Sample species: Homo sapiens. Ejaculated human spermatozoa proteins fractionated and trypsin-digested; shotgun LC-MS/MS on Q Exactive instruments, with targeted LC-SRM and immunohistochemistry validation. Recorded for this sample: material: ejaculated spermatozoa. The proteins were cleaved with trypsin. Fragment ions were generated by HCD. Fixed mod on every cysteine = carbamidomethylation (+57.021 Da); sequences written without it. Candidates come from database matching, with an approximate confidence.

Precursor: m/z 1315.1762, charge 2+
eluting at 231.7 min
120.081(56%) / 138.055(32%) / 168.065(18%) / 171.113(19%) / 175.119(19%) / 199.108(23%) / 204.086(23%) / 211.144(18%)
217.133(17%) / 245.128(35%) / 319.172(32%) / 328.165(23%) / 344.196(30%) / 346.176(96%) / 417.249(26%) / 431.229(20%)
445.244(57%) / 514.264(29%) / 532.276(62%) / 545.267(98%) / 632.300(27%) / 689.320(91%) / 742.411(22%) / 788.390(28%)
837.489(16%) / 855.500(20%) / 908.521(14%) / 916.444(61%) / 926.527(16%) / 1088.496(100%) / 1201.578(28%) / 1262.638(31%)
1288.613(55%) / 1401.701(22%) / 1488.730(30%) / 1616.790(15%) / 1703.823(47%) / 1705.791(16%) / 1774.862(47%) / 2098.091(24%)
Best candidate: TPFVSPLLASQSLSIGN[Deamidated]QVGSPESGR
Confidence: very high
Mods: deamidation on N17 | Backbone bonds with an ion: 20 of 25 | Protein match: Acrosin-binding protein (ACRBP, Q8NEB7) | Location: 402-427 | Organism: Homo sapiens | Order taken from the database: T1-P2, P6-L7, G16-N17, P22-E23, S24-G25
Ions assigned: 175.119 = y1+, 319.172 = y3+, 545.267 = y5+, 632.300 = y6+, 689.320 = y7+, 788.390 = y8+, 916.444 = y9+, 1088.496 = y11+, 1201.578 = y12+, 1288.613 = y13+, 1401.701 = y14+, 1488.730 = y15+, 1616.790 = y16+, 1703.823 = y17+, 1774.862 = y18+, 2098.091 = y21+, 199.108 = b2+, 346.176 = b3+, 445.244 = b4+, 532.276 = b5+, 742.411 = b7+, 855.500 = b8+, 926.527 = b9+, 328.165 = b3-H2O+, 514.264 = b5-H2O+, 837.489 = b8-H2O+, 908.521 = b9-H2O+, 171.113 = a2+, 417.249 = a4+, 211.144 = PL internal, 217.133 = PF-CO internal, 245.128 = PF internal, 344.196 = PFV internal, 431.229 = PFVS internal, 120.081 = imm(F)